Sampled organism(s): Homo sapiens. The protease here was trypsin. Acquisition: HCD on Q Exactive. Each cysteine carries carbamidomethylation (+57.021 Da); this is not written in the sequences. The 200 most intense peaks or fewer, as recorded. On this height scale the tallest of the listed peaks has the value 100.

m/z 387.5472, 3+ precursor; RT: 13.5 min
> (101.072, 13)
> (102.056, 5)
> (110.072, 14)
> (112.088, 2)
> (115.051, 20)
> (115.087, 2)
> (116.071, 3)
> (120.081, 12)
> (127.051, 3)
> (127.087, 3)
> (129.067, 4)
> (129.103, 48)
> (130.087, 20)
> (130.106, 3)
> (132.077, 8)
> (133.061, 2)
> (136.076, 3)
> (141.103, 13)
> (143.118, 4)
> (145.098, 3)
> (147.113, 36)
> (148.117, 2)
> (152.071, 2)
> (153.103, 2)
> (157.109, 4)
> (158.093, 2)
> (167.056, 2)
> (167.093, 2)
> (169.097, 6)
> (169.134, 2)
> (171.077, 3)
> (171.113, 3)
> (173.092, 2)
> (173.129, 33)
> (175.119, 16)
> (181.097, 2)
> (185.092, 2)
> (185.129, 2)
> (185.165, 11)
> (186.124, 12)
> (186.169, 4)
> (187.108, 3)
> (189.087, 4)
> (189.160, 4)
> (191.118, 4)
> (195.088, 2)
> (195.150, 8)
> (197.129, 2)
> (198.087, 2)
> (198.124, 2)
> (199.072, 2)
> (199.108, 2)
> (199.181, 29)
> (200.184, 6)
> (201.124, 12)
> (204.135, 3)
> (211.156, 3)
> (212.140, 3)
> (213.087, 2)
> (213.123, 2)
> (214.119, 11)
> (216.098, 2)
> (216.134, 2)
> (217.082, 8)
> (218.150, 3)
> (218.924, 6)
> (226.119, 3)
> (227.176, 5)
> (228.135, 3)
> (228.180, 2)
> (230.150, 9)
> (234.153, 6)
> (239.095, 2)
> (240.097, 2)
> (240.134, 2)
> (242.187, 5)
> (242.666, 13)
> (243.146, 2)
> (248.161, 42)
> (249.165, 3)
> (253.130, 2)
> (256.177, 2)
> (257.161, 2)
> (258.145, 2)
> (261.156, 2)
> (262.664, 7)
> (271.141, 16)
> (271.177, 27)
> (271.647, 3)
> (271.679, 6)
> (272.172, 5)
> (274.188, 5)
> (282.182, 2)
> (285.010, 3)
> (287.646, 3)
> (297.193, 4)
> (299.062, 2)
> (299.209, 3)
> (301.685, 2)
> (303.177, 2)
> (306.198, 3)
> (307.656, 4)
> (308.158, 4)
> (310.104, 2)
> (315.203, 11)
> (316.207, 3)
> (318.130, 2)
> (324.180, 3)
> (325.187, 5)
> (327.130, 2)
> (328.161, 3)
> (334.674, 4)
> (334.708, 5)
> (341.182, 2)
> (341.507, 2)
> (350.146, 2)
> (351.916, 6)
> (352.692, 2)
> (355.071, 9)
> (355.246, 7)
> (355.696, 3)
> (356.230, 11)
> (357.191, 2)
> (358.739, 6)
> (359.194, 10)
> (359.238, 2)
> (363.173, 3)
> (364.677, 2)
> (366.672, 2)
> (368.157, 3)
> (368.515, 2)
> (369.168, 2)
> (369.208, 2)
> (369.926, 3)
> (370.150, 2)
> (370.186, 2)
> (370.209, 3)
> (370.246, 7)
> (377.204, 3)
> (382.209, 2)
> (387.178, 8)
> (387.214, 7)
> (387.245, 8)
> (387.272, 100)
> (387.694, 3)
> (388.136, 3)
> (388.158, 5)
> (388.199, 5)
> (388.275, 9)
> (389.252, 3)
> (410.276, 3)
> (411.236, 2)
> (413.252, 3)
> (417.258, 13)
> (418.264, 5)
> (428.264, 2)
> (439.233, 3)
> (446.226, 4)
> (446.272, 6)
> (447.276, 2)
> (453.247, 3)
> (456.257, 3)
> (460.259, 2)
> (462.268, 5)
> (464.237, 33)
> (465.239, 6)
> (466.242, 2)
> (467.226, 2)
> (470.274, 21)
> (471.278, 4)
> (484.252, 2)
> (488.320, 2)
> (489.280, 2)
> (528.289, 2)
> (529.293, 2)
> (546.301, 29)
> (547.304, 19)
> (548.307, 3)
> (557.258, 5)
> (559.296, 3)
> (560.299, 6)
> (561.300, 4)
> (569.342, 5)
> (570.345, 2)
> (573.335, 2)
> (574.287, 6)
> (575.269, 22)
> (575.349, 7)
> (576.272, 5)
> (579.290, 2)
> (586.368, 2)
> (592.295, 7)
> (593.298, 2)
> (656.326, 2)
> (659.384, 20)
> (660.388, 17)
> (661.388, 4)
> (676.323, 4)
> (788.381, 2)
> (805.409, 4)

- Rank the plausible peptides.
  LK[+114.0429]NVQSETK, 99%

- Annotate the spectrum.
  147.113 is y1 +K, 248.161 is y2 +T, 377.204 is y3 +E, 464.237 is y4 +S, 592.295 is y5 +Q, 805.409 is y7 +NV, 356.230 is b2 +LK[+114.0429], 470.274 is b3 +N, 569.342 is b4 +V, 129.103 is y1-H2O, 130.087 is y1-NH3, 230.150 is y2-H2O, 116.071 is y2-NH3 2+, 359.194 is y3-H2O, 446.226 is y4-H2O, 574.287 is y5-H2O, 575.269 is y5-NH3, 287.646 is y5-H2O 2+, 788.381 is y7-NH3, 453.247 is b3-NH3, 318.130 is internal SET, 456.257 is internal K[+114.0429]NV, 101.072 is imm(Q), 102.056 is imm(E), 130.106 is y1-H2O M+1, 148.117 is y1 M+1, 249.165 is y2 M+1, 465.239 is y4 M+1, 466.242 is y4 M+2, 471.278 is b3 M+1, 570.345 is b4 M+1, 576.272 is y5-NH3 M+1, 593.298 is y5 M+1